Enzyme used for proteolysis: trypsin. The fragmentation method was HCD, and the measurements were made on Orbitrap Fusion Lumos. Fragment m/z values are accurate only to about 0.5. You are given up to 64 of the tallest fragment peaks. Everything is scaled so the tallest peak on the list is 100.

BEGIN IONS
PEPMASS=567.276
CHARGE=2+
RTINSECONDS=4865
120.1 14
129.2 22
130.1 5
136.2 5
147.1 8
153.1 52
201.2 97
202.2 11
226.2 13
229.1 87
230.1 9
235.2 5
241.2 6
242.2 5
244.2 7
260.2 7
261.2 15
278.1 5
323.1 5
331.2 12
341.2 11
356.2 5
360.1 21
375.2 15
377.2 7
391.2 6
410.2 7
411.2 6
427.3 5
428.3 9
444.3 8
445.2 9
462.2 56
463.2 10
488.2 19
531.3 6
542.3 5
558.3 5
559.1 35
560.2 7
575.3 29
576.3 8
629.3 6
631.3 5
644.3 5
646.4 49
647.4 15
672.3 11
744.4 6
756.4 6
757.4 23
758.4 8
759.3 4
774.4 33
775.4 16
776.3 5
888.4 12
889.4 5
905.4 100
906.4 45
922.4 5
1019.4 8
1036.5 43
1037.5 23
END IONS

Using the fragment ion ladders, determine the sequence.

For the precursor at m/z 567.276 in charge state 2+, the neutral mass is 1132.537 Da.

y ions, from the C-terminus, starting at water plus a proton (19.018):
y1 147.1: +128.1 = K/Q
y2 261.2: +114.1 = N
y3 375.2: +114.0 = N
y4 462.2: +87.0 = S
y5 575.3: +113.1 = L/I
y6 646.4: +71.1 = A
y7 774.4: +128.0 = K/Q
y8 905.4: +131.0 = M
y9 1036.5: +131.1 = M
Last y ion to whole peptide (MH+): 97.0 = P

Series: b; read from: N-terminus; start: a proton (1.007):
b2 229.1: +228.1 = tentatively D + L/I, or E + V, or M + P, or N + N, order unknown
b3 360.1: +131.0 = M
b4 488.2: +128.1 = K/Q
b6 672.3: +184.1 = tentatively A + L/I, or P + S, order unknown
b7 759.3: +87.0 = S
Going from the last b ion to the whole peptide (MH+ minus water): 356.2 = an unassigned stretch

The assignment is PMMQAISNNK, and calculation gives its mass as 1132.537 Da. Telling L from I or K from Q takes more than these masses.

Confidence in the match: 0.99
Annotated peaks: 147.1 [y1]; 261.2 [y2]; 375.2 [y3]; 462.2 [y4]; 575.3 [y5]; 646.4 [y6]; 774.4 [y7]; 905.4 [y8]; 1036.5 [y9]; 229.1 [b2]; 360.1 [b3]; 488.2 [b4]; 672.3 [b6]; 759.3 [b7]; 129.2 [y1-18]; 244.2 [y2-17]; 445.2 [y4-17]; 629.3 [y6-17]; 756.4 [y7-18]; 757.4 [y7-17]; 888.4 [y8-17]; 1019.4 [y9-17]; 542.3 [b5-17]; 201.2 [a2]; 531.3 [a5]; 644.3 [a6]; 444.3 [y4-18 or y8-18^2]; 463.2 [y4 13C]; 576.3 [y5 13C]; 647.4 [y6 13C]; 758.4 [y7-17 13C]; 775.4 [y7 13C]; 889.4 [y8-17 13C]; 906.4 [y8 13C]; 1037.5 [y9 13C]